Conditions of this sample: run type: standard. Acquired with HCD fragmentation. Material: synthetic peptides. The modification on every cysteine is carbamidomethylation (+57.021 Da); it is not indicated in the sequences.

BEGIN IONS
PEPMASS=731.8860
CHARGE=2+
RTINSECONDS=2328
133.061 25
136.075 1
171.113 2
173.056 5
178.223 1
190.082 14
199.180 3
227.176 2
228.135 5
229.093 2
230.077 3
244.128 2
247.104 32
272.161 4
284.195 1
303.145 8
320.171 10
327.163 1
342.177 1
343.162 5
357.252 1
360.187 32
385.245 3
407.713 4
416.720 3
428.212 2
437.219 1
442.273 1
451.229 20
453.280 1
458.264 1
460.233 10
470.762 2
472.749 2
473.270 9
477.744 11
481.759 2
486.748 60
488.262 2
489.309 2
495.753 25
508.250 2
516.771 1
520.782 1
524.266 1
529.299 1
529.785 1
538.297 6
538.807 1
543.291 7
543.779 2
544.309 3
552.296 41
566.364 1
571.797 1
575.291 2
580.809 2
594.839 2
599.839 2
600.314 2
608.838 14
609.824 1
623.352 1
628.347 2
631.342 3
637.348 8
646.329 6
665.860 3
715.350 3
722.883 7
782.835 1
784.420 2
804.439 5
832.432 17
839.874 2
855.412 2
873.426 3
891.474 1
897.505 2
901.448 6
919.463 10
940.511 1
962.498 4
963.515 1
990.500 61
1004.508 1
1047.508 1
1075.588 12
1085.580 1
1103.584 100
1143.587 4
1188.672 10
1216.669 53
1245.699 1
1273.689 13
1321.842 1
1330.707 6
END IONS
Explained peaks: y1 +N 133.061, y2 +G 190.082, y3 +G 247.104, y4 +I 360.187, y5 +L 473.270, y6 +A 544.309, y7 +S 631.342, b2 +YR 320.171, b4 +PA 488.262, b5 +S 575.291, b6 +A 646.329, b8 +SV 832.432, b8^2 416.720, b9 +S 919.463, b9^2 460.233, b10 +A 990.500, b10^2 495.753, b11 +L 1103.584, b11^2 552.296, b12 +I 1216.669, b12^2 608.838, b13 +G 1273.689, b13^2 637.348, b14 +G 1330.707, b14^2 665.860, y2-NH3 173.056, y3-H2O 229.093, y3-NH3 230.077, y4-H2O 342.177, y4-NH3 343.162, b2-NH3 303.145, b7-H2O 715.350, b8-H2O^2 407.713, b9-H2O 901.448, b9-H2O^2 451.229, b10-H2O^2 486.748, b11-H2O 1085.580, b11-H2O^2 543.291, b11-NH3^2 543.779, b13-H2O^2 628.347, a8 804.439, a9 891.474, a11 1075.588, a12 1188.672, a13 1245.699, precursor-H2O^2 722.883, int(IG) 171.113, int(LI-CO) 199.180, int(LI) 227.176, int(IGG) 228.135, int(SAL) 272.161, int(LIG) 284.195, int(SALI) 385.245, Imm-Y 136.075
Match: YRPASASVSALIGGN [0.99]
Elemental formula: C63H103N19O21
Monoisotopic mass: 1461.7576 Da
Mass error: -0.1 ppm
Matched intensity: 89%
Precursor neutral mass: 1461.757 Da
Order taken from the database: Y1-R2, P3-A4, S7-V8